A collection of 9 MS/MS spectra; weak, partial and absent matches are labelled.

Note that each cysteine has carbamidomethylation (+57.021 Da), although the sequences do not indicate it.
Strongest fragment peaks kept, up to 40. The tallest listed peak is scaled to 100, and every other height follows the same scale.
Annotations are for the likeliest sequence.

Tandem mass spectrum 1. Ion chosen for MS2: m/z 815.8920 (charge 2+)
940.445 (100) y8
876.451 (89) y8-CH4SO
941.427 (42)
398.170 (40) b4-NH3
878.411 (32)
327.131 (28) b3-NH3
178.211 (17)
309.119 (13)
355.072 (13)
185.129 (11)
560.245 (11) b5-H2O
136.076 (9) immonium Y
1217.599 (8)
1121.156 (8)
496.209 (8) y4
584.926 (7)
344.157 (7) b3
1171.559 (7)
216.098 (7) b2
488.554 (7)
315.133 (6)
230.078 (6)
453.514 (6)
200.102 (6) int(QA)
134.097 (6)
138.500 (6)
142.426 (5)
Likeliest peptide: QSQAYIPFSLM[Oxidation]DSK [very likely]

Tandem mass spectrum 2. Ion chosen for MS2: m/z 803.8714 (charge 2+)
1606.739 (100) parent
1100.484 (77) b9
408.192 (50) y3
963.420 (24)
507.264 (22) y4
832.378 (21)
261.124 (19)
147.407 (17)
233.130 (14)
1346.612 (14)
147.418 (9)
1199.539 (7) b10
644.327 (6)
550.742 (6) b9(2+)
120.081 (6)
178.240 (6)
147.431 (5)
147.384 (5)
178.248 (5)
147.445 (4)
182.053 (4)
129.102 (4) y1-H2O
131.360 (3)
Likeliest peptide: MYRDAVSNYVNM[Oxidation]K [toss-up]

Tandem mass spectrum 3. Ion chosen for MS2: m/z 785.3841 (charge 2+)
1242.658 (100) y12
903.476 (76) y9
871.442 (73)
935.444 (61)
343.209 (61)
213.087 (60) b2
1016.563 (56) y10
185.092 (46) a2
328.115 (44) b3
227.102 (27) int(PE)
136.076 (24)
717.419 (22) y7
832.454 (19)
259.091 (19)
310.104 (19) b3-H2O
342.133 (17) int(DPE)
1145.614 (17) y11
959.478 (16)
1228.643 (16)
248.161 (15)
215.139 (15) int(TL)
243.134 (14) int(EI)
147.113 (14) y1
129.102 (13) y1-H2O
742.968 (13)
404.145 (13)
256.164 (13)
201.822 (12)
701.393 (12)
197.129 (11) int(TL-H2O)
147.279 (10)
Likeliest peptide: DPDPEIADATLDGLK [near certain]

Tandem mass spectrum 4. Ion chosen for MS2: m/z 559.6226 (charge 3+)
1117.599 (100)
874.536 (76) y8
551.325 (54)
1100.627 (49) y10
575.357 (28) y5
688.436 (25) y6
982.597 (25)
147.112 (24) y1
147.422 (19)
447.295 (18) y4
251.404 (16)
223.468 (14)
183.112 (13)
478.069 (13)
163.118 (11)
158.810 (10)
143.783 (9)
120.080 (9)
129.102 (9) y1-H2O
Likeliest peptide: LDM[Oxidation]SNPESVLQATKK [very likely]

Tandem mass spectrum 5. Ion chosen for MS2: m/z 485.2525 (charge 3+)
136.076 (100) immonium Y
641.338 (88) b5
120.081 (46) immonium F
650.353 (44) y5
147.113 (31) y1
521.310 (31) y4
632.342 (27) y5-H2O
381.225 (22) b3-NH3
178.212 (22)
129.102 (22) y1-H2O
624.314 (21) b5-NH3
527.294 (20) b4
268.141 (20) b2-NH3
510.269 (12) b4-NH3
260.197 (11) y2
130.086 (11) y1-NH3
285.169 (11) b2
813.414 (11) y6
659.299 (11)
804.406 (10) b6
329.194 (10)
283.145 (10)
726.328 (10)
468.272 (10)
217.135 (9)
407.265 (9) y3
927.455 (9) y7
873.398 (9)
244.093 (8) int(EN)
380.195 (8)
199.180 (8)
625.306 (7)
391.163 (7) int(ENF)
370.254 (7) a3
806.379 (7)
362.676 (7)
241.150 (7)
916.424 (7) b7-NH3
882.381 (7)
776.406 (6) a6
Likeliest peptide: QRIENYENFLK [near certain]

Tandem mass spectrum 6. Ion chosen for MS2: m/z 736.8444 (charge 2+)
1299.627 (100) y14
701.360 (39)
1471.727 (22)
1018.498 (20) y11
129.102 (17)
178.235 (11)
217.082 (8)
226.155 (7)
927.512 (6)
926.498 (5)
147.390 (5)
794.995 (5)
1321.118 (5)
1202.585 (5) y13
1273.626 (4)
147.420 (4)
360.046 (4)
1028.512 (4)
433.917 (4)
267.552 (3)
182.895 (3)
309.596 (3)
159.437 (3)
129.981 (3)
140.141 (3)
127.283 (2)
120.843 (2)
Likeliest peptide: [Acetyl]-MPPSPSSTNVGSGGR [toss-up]

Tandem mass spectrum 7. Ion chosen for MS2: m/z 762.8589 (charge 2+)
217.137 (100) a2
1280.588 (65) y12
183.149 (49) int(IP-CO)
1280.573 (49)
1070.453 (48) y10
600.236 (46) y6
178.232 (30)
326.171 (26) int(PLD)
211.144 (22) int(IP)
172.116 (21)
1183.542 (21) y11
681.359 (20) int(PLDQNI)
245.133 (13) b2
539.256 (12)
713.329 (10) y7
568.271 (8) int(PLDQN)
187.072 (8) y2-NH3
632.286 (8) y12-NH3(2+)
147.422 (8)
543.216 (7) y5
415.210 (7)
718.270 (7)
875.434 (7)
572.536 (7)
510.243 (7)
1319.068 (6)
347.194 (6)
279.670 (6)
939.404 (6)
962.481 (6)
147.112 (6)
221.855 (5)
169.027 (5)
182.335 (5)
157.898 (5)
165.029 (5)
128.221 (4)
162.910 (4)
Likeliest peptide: MIPLDQNIGHSDQG [very likely]

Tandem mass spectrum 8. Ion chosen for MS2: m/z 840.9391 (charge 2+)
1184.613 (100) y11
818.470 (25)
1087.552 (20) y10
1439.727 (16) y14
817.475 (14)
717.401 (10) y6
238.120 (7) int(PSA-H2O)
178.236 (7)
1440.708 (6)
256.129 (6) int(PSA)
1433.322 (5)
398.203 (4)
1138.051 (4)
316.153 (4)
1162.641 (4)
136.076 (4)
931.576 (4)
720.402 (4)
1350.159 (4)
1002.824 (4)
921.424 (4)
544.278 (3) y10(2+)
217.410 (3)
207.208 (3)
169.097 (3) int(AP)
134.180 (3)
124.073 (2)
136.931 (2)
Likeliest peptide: AAVPSAPPASDQPGFLR [very likely]

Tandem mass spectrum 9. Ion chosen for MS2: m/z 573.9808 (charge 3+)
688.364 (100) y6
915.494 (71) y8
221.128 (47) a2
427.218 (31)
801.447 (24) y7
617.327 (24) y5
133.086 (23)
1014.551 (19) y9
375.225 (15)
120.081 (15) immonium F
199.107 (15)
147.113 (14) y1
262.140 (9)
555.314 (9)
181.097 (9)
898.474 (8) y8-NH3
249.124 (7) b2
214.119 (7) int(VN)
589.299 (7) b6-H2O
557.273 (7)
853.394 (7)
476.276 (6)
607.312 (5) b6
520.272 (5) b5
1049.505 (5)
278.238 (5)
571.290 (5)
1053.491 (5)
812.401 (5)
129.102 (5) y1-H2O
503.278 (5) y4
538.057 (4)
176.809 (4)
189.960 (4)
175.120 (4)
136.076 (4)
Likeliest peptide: TFSALSVVNLANNEIK [near certain]

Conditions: Species in the dataset: Spodoptera frugiperda and Trichoplusia ni. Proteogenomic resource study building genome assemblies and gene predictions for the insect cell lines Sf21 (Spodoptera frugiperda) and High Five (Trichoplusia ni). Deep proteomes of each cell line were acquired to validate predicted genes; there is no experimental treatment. Cleaved with trypsin. Peaks come from MaxQuant's processed lists, in which most multiply charged fragments are given as 1+.